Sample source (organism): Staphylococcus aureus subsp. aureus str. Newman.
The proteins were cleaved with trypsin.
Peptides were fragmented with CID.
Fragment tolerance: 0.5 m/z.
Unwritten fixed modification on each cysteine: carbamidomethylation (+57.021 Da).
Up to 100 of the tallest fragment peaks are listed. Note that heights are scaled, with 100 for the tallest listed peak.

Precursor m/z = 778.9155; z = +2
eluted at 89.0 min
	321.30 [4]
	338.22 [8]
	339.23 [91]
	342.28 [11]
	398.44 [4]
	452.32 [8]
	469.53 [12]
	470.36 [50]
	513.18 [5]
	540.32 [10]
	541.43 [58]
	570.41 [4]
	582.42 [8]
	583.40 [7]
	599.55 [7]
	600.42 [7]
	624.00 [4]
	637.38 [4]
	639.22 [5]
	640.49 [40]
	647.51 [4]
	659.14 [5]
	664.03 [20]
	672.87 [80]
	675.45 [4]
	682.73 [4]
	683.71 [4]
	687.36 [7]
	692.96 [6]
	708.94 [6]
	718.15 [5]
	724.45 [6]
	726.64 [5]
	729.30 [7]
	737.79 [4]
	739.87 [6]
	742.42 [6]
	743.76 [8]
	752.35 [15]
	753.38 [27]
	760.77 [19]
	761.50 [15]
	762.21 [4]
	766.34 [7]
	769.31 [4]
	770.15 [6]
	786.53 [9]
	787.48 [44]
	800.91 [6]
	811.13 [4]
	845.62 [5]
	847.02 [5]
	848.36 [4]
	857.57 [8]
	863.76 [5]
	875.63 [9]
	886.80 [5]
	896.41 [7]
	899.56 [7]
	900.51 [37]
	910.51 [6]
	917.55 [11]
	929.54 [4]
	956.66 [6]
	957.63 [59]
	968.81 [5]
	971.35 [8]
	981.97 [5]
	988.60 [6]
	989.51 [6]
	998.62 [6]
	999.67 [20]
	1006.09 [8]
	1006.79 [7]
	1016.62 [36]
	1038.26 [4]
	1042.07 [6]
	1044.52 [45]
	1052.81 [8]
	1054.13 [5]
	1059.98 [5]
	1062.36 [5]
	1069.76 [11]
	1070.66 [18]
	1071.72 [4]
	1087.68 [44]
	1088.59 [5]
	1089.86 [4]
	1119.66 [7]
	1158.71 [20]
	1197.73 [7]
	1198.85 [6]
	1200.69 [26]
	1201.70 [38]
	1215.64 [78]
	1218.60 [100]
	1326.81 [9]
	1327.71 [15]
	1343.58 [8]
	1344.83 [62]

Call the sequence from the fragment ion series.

The uncharged mass of the precursor at m/z 778.9155 (2+) is 1555.816 Da.

Here is the y series, read from the C-terminus and starting from water plus a proton (19.018):
y? 339.23: +320.21 = perhaps C(+57.02) + C(+57.02)
y? 470.36: +131.13 = M
y? 541.43: +71.07 = A
y? 640.49: +99.06 = V
y? 787.48: +146.99 = F
y? 900.51: +113.03 = L/I
y? 957.63: +57.12 = G
y? 1044.52: +86.89 = S
y? 1158.71: +114.19 = N
y? 1215.64: +56.93 = G
y? 1344.83: +129.19 = E
Whole peptide (MH+) minus the last y ion: 211.99 = possibly D + P, or L/I + V

Here is the b series, read from the N-terminus and starting from a proton (1.007):
b? 342.28: +341.27 = a stretch that the mass alone does not identify
b? 917.55: +575.27 = a stretch that the mass alone does not identify
b? 1016.62: +99.07 = V
b? 1087.68: +71.06 = A
b? 1218.60: +130.92 = M
MH+ less water exceeds the last b ion by 320.21, corresponding to perhaps C(+57.02) + C(+57.02)

So far the sequence reads <gap 211.99>EGNSGLFVAM<gap 320.21>, with masses in place of the unread parts. Any L could be I.

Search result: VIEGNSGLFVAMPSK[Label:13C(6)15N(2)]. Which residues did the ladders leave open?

The gap of 211.99 is VI, calculated 212.152.
The gap of 320.21 is PSK[Label:13C(6)15N(2)], calculated 320.194.
Whole peptide: calculated 1555.816 Da, measured 1555.816.

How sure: 0.99
Fragment annotation: 321.30 (y3-H2O); 339.23 (y3); 342.28 (b3); 452.32 (y4-H2O); 470.36 (y4); 541.43 (y5); 582.42 (b6-H2O); 640.49 (y6); 664.03 (y13-H2O(2+)); 672.87 (y13(2+)); 752.35 (b8-H2O); 753.38 (b8-NH3); 787.48 (y7); 899.56 (b9-H2O); 900.51 (y8); 917.55 (b9); 957.63 (y9); 998.62 (b10-H2O); 999.67 (b10-NH3); 1016.62 (b10); 1044.52 (y10); 1069.76 (b11-H2O); 1070.66 (b11-NH3); 1071.72 (b11-NH3+i); 1087.68 (b11); 1088.59 (b11+i); 1158.71 (y11); 1197.73 (y12-H2O); 1198.85 (y12-H2O+i); 1200.69 (b12-H2O); 1201.70 (b12-NH3); 1215.64 (y12); 1218.60 (b12); 1326.81 (y13-H2O); 1327.71 (y13-NH3); 1344.83 (y13)